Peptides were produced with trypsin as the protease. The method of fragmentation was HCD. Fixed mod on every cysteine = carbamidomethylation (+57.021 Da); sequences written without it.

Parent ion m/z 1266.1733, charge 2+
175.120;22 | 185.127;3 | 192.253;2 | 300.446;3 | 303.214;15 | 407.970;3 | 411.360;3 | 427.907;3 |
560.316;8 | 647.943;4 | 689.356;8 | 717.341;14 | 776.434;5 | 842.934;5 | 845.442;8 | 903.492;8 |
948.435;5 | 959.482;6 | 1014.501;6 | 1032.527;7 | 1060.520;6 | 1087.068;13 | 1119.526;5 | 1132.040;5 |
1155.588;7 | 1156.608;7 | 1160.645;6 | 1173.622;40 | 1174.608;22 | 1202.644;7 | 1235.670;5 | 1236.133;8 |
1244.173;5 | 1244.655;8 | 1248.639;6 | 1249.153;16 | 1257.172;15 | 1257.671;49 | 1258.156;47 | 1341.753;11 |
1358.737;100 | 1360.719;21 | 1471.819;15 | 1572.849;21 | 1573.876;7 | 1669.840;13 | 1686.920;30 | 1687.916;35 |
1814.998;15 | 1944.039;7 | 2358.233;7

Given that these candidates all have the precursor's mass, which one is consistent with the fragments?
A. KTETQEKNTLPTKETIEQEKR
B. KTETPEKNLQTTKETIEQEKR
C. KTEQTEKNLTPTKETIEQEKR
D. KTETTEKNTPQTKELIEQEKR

A
b and y ions matched: 19 for A, 8 for B, 17 for C and 5 for D.

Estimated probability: 99%
Annotated peaks: {"1358.737": "y11", "1257.671": "p-NH3++", "1173.622": "b10", "1687.916": "y14 isotope", "1686.920": "y14", "175.120": "y1", "1572.849": "y13", "303.214": "y2", "1257.172": "p-H2O++", "1814.998": "y15", "1471.819": "y12", "717.341": "b6", "1087.068": "y18++", "560.316": "y4", "1244.655": "y10-NH3", "845.442": "b7", "689.356": "y5", "903.492": "y7", "1155.588": "b10-H2O", "1156.608": "b10-NH3", "1032.527": "y8", "1944.039": "y16", "1060.520": "b9", "1160.645": "y9", "959.482": "b8"}